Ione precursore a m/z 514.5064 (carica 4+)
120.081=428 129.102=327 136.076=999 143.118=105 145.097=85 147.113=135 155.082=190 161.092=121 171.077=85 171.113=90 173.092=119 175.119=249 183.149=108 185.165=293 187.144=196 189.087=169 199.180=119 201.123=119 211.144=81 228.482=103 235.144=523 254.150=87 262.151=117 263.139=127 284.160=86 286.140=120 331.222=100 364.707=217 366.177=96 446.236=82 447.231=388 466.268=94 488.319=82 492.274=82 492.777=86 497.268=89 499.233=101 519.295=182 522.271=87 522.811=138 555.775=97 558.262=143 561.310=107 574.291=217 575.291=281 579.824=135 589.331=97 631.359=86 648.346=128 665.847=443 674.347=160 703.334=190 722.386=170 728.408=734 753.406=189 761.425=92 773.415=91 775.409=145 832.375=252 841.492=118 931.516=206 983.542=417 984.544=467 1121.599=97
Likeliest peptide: TRTSQEELLAEVVQGQSR with an aluminium ion in place of three protons (+23.958 Da) (unlocalised)
Estimated confidence: 90%
Runners-up: none
Source protein: Zinc finger CCCH domain-containing protein 14 (ZC3H14, Q6PJT7) | Location: 387-404
Assignments:
| m/z | ion |
|---|---|
| 175.119 | y1 |
| 262.151 | y2 |
| 447.231 | y4 |
| 575.291 | y5 |
| 674.347 | y6 |
| 773.415 | y7 |
| 499.233 | y9++ |
| 555.775 | y10++ |
| 446.236 | b4 |
| 574.291 | b5 |
| 703.334 | b6 |
| 832.375 | b7 |
| 558.262 | y5-NH3 |

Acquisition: The analysed material came from Homo sapiens. Pull-down of endogenously NeonGreen-tagged DNA polymerase theta (Polθ) from nuclear extracts of HEK-293T knock-in cells to identify its binding partners, compared with the same beads incubated in extracts of untagged parental HEK cells. The study addresses how Polθ repairs DNA double-strand breaks in mitosis and interacts with homologous recombination proteins; three independent experiments were analysed. The sample: strain: HEK-293T; material: nuclear extract; extract: mNeonGreen-Trap immunoprecipitation. The sample was digested using trypsin. MS instrument: Orbitrap Exploris 480 | fragmentation: HCD.